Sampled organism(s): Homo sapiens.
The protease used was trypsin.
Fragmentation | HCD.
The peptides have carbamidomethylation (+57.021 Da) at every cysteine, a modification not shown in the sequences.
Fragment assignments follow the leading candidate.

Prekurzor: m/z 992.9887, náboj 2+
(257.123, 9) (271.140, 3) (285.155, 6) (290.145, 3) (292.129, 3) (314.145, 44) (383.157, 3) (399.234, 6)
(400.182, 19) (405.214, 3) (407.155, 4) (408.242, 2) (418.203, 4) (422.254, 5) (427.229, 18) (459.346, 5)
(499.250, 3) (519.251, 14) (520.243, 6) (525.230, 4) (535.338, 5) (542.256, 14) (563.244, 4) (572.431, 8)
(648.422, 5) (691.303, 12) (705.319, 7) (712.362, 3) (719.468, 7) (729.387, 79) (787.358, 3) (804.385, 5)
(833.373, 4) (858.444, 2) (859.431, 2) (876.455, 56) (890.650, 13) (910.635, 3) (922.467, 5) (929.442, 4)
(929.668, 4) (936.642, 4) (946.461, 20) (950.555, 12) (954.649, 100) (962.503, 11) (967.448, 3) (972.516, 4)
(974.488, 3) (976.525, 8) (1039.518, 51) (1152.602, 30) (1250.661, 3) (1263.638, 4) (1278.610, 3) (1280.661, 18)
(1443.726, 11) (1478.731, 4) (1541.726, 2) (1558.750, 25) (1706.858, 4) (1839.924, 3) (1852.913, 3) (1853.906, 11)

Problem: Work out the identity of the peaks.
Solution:
- 290.15: y2
- 418.20: y3
- 519.25: y4
- 729.39: y6
- 876.46: y7
- 1039.52: y8
- 1152.60: y9
- 1280.66: y10
- 1443.73: y11
- 1558.75: y12
- 257.12: b2
- 314.15: b3
- 427.23: b4
- 542.26: b5
- 705.32: b6
- 833.37: b7
- 946.46: b8
- 712.36: y6-NH3
- 858.44: y7-H2O
- 859.43: y7-NH3
- 1263.64: y10-NH3
- 1541.73: y12-NH3
- 525.23: b5-NH3
- 929.44: b8-NH3
- 399.23: a4
- 285.16: internal NGI
- 292.13: internal YQ
- 400.18: internal NGID
- 405.21: internal YQL
- 407.16: internal DYQ
- 520.24: internal IDYQ

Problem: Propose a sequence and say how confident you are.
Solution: [Carbamyl]-VNGIDYQLYFPITQDR
Confidence in the match: 0.99

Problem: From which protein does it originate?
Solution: Small ribosomal subunit protein uS9m (MRPS9, P82933), residues 295 to 310.

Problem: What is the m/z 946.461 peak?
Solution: The signal at m/z 946.461 corresponds to b8, namely the first 8 residues (VNGIDYQL), charge 1+.

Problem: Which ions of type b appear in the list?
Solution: b2, b3, b4, b5, b6, b7 and b8.